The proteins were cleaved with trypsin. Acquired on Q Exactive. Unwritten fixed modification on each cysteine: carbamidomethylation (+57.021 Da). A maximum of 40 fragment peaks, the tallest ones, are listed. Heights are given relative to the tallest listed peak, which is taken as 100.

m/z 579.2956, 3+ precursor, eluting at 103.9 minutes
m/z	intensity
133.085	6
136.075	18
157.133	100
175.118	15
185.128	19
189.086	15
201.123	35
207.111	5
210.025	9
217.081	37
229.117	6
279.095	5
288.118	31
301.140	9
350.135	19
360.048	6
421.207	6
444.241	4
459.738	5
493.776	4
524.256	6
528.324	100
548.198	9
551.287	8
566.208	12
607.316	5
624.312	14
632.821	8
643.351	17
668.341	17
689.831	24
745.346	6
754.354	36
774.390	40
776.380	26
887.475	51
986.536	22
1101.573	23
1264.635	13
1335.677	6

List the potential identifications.
AISEAYDVLMDPQKR
Certainty: near certain
Other contenders: none

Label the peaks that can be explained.
| m/z | ion |
|---|---|
| 136.08 | imm Y |
| 157.13 | a2 |
| 175.12 | y1 |
| 185.13 | b2 |
| 189.09 | int SE-28 |
| 201.12 | int IS |
| 217.08 | int SE |
| 279.10 | int YD |
| 288.12 | int SEA |
| 350.14 | int AYD |
| 444.24 | y7(2+) |
| 493.78 | y8(2+) |
| 528.32 | y4 |
| 551.29 | y9(2+) |
| 624.31 | y10-17(2+) |
| 632.82 | y10(2+) |
| 643.35 | y5 |
| 668.34 | y11(2+) |
| 774.39 | y6 |
| 776.38 | y13(2+) |
| 887.48 | y7 |
| 986.54 | y8 |
| 1101.57 | y9 |
| 1264.64 | y10 |
| 1335.68 | y11 |

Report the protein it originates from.
Putative heat shock protein (C3747_41g239, A0A2V2WYV3, Trypanosoma cruzi), residues 92 to 106; it is shared, with other genes numbering 2.